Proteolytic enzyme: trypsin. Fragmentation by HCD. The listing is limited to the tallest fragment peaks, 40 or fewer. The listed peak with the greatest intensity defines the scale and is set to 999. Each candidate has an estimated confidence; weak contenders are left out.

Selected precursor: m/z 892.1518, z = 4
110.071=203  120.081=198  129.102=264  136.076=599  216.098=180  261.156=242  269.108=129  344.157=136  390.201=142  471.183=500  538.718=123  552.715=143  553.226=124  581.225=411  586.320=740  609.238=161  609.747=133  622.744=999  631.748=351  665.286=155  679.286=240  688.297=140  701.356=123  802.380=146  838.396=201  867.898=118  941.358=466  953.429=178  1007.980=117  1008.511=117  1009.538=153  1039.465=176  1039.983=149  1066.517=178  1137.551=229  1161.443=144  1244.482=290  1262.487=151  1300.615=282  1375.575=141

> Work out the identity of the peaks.
- imm(H), 110.071
- imm(F), 120.081
- y1-18, 129.102
- imm(Y), 136.076
- internal SQ, 216.098
- y2, 261.156
- b2, 269.108
- internal SQQ, 344.157
- y3, 390.201
- b8^2, 471.183
- b9^2, 552.715
- b4, 553.226
- b10^2, 581.225
- y5, 586.320
- b11-18^2, 622.744
- b11^2, 631.748
- b12-18^2, 679.286
- b12^2, 688.297
- y6, 701.356
- y14^2, 802.380
- y7, 838.396
- y15^2, 867.898
- b8, 941.358
- y8, 953.429
- y18^2, 1039.465
- y9, 1066.517
- y10, 1137.551
- b10, 1161.443
- b11-18, 1244.482
- b11, 1262.487
- y11, 1300.615
- b12, 1375.575

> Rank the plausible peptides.
HMHFDGTDYGTLLSQQMGM(ox)VYALDHDPVENK
Confidence in the match: 85%
Next best: HMHFDGTDYGTLLSQQM(ox)GMVYALDHDPVENK 15%
Same sequence; the site is what is uncertain.

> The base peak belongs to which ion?
m/z 622.744 = b11-18^2; the first 11 residues (HMHFDGTDYGT), charge 2+ after loss of water.

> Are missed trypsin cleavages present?
None.

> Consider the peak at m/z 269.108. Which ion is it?
m/z 269.108 represents b2, namely the first 2 residues (HM), charge 1+.